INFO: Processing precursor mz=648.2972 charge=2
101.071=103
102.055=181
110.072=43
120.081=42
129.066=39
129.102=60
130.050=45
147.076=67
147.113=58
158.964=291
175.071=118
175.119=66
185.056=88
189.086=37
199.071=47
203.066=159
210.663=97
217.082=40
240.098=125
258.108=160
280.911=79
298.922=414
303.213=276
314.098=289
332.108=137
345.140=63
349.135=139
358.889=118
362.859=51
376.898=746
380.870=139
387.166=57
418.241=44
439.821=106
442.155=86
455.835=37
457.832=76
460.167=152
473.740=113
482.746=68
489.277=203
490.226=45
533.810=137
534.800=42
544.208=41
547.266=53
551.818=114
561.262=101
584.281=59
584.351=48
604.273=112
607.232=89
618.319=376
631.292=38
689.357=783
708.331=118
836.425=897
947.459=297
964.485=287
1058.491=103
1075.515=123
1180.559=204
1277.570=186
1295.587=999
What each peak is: 147.11 is y1, 303.21 is y2, 418.24 is y3, 489.28 is y4, 618.32 is y5, 689.36 is y6, 836.43 is y7, 964.49 is y8, 482.75 is y8(2+), 547.27 is y9(2+), 1180.56 is y10, 203.07 is b2, 332.11 is b3, 460.17 is b4, 607.23 is b5, 129.10 is y1-H2O, 947.46 is y8-NH3, 473.74 is y8-H2O(2+), 1075.52 is y9-H2O, 185.06 is b2-H2O, 314.10 is b3-H2O, 442.16 is b4-H2O, 175.07 is a2, 1295.59 is prec, 189.09 is internal-SE-CO, 199.07 is internal-SE-H2O, 217.08 is internal-SE, 240.10 is internal-EQ-H2O, 258.11 is internal-EQ, 345.14 is internal-SEQ, 101.07 is immonium Q, 102.06 is immonium E, 120.08 is immonium F
Peptide: DSEQFAEADRK
Posterior probability: 0.99
Alternative assignments: n/a
Modified residues: none
Error: +0.7 ppm
Explained intensity: 64%
Bonds covered: 10 of 10
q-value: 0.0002
Protein: Chaperone protein DnaK (dnaK, A0A060HMF2)
Taxon: Nitrososphaera viennensis

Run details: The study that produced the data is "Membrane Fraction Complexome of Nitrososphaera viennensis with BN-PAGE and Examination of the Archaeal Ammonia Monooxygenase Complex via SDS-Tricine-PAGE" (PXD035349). The sample under study is from Nitrososphaera viennensis EN76. Experimental condition: strain: EN76; material: membrane fraction; medium: freshwater medium with ammonium chloride and pyruvate; setting: continuous bioreactor culture; extract: n-dodecyl-beta-D-maltoside solubilised membrane proteins, gel bands. Digestion protease: trypsin. Note that the instrument was Q Exactive HF. Fragment m/z values are singly charged equivalents where a charge could be assigned, and as recorded otherwise.